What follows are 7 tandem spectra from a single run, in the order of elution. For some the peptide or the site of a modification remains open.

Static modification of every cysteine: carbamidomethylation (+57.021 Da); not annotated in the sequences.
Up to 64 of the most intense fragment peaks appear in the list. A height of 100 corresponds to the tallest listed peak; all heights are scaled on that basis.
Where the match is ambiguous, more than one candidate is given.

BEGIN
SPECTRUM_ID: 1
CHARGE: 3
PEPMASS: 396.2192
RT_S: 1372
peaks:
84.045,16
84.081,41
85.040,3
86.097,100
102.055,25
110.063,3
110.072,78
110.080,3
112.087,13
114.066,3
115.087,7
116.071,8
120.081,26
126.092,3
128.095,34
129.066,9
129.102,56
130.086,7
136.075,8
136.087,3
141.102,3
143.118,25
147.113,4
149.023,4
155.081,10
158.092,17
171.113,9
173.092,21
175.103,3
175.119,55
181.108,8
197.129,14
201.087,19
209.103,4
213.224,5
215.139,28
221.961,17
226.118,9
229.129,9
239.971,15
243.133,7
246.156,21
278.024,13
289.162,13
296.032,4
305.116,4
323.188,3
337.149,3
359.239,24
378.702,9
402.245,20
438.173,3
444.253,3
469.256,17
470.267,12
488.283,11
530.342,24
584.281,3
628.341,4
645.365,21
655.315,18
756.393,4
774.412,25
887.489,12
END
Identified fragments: y1 175.119, y2 289.162, y3 402.245, y4 530.342, y5 645.365, y5^2 323.188, y6 774.412, y7 887.489, y7^2 444.253, b2 171.113, y1-17 158.092, y5-17 628.341, y6-18 756.393, y6-18^2 378.702, a2 143.118, immonium E-18 84.045, immonium K-17 84.081, immonium L/I 86.097, immonium E 102.055, immonium R-17 112.087
Best hit: VAEIEDKINR
Certainty: 50%
Other candidates: VAELEDKINR 50%

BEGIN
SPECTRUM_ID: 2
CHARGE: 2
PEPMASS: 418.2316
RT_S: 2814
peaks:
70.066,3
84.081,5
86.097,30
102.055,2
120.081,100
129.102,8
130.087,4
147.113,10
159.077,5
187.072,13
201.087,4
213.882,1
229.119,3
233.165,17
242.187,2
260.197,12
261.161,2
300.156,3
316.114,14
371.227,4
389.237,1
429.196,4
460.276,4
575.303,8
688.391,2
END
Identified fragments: y1 147.113, y2 260.197, y3 389.237, y4 460.276, y5 575.303, y6 688.391, b2 261.161, y1-18 129.102, y1-17 130.087, y2-18 242.187, y3-18 371.227, a2 233.165, internal DA-28 159.077, internal DA 187.072, internal AE 201.087, internal LD 229.119, internal LDA 300.156, internal DAE 316.114, internal LDAE 429.196, immonium K-17 84.081, immonium L/I 86.097, immonium E 102.055, immonium F 120.081
Best hit: FLDAELK
Certainty: 99%
Share of listed intensity explained: 98%; From protein: Outer membrane protein (SAMN04488557_1836, A0A1I7NEL3)

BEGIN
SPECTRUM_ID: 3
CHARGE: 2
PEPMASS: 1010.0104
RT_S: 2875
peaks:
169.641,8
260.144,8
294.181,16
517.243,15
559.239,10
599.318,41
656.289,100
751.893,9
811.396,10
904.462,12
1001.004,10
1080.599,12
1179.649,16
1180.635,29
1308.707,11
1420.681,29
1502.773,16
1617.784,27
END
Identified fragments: y2 294.181, y5 599.318, y7 811.396, y10 1179.649, y13 1502.773, y13^2 751.893, b5 517.243, prec-18^2 1001.004, internal MK 260.144
Best hit: AAMKDGHEVRIPDFGTFK
Certainty: 90%
Share of listed intensity explained: 37%; From protein: Bacterial nucleoid protein Hbs (SAMN04488557_2084, A0A1I7NGC2)

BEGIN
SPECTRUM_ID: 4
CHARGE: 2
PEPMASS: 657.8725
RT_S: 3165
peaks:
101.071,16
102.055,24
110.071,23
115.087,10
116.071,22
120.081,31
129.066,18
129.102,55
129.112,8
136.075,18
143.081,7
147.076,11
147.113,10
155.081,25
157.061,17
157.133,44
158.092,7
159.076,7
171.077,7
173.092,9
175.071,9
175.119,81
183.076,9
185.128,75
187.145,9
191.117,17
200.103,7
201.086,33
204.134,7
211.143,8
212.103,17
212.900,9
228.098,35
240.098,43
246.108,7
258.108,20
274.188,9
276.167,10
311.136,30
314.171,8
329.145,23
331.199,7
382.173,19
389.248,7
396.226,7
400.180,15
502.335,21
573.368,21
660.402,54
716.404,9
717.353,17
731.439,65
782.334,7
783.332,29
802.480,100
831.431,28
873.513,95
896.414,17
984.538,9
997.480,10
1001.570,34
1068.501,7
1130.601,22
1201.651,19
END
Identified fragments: y1 175.119, y2 276.167, y3 389.248, y4 502.335, y5 573.368, y6 660.402, y7 731.439, y8 802.480, y9 873.513, y10 1001.570, y11 1130.601, y12 1201.651, b2 185.128, b3 314.171, y1-17 158.092, y10-17 984.538, a2 157.133, internal AA-28 115.087, internal AA 143.081, internal AS 159.076, internal AE-28 173.092, internal AE-18 183.076, internal QA 200.103, internal AE 201.086, internal EQ-18 240.098, internal EQ 258.108, internal AEQ-18 311.136, internal AEQ 329.145, internal AEQA 400.180, immonium Q 101.071, immonium E 102.055, immonium R 129.112
Best hit: IAEQAAASALLTR
Certainty: 99%
Share of listed intensity explained: 64%; From protein: Ribonuclease 3 (rnc, A0A1I7N1T2)

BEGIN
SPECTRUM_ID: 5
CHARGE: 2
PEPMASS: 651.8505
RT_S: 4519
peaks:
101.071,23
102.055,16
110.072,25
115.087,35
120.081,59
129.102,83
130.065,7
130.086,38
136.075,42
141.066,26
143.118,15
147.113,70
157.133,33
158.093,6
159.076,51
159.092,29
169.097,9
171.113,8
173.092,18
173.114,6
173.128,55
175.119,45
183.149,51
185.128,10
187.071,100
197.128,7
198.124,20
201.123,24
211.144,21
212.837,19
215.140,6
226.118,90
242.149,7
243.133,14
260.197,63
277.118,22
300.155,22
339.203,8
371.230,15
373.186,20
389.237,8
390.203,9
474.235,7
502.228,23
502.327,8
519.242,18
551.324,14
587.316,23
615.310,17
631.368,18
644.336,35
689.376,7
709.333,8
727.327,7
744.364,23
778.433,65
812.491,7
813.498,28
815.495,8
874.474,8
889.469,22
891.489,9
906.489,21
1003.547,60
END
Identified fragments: y1 147.113, y2 260.197, y3 389.237, y4 502.327, y5 631.368, y6 778.433, y7 906.489, y8 1003.547, b2 187.071, b3 300.155, y1-18 129.102, y1-17 130.086, y3-18 371.230, y7-17 889.469, a2 159.076, internal IPQ 339.203, internal PQF 373.186, internal FEI 390.203, internal PQFE 502.228, internal FEIE 519.242, internal PQFEI 615.310, immonium Q 101.071, immonium E 102.055, immonium F 120.081
Best hit: GEIPQFEIELK
Certainty: 65%
Other candidates: GELPQFEIELK 30%

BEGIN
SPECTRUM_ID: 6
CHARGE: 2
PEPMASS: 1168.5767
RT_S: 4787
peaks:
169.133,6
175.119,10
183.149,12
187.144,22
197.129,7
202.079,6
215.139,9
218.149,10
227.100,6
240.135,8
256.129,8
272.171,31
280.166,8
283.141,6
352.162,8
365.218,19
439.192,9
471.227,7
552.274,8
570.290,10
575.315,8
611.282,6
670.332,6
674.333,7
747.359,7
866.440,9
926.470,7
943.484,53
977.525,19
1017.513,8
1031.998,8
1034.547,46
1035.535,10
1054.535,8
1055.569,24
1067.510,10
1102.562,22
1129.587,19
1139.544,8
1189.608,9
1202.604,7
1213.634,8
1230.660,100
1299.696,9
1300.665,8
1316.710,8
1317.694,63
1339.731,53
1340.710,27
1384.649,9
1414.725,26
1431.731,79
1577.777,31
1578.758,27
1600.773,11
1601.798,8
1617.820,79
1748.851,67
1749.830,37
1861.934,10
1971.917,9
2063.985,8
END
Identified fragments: y2 218.149, y3 365.218, y5 611.282, y8 977.525, y9 1034.547, y11 1230.660, y12 1317.694, y13 1431.731, y14 1617.820, y15 1748.851, y16 1861.934, y19^2 1031.998, b19 1971.917, y9-17 1017.513, y11-17 1213.634, y12-18 1299.696, y12-17 1300.665, y13-17 1414.725, y14-17 1600.773, b3-18 256.129, b7-18 570.290, internal PV-28 169.133, internal PV 197.129, internal NS 202.079
Best hit: SSVGGSLMWNSPVGPLRMDFAK
Certainty: 99%
Share of listed intensity explained: 53%; From protein: Outer membrane protein assembly factor BamA (bamA, A0A1I7NFZ1)

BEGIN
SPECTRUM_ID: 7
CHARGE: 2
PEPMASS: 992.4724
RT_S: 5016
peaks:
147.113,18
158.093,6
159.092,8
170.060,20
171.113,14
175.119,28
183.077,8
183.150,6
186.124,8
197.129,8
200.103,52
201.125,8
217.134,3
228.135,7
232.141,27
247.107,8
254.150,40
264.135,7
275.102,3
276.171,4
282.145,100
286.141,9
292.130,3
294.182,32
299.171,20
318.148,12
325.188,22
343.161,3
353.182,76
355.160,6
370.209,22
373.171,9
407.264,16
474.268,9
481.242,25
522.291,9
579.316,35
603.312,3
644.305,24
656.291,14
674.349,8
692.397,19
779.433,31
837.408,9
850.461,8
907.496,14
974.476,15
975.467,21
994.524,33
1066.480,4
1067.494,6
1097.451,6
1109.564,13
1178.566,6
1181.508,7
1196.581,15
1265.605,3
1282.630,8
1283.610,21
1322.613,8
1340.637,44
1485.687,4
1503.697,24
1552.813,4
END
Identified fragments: y1 147.113, y2 294.182, y3 407.264, y4 522.291, y5 579.316, y6 692.397, y7 779.433, y8 850.461, y9 907.496, y10 994.524, y12 1196.581, y13 1283.610, y14 1340.637, y15 1503.697, b2 183.077, b3 282.145, b4 353.182, b5 481.242, b6 644.305, y2-18 276.171, y12-18 1178.566, y13-18 1265.605, y14-18 1322.613, y15-18 1485.687, b3-18 264.135, a3 254.150, a4 325.188, internal AV 171.113, internal AQ 200.103, internal SL 201.125, internal LGD 286.141, internal QY 292.130, internal VAQ 299.171, internal AVAQ 370.209, internal SLGD 373.171
Best hit: (pyro)-QAVAQYGSSDSGASLGDIFK
Certainty: 99%
Share of listed intensity explained: 74%; From protein: 30S ribosomal protein S1 (rpsA, N0B8L6)

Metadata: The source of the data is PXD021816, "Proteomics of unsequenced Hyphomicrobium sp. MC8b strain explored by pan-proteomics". Taxonomy: Hyphomicrobium sp. MC8b. Sample details: strain: MC8b; material: cells; medium: mineral minimal medium; time: exponential phase; genome: PRJEB40967. Enzyme used for proteolysis: trypsin. The peptides were measured on Q Exactive HF.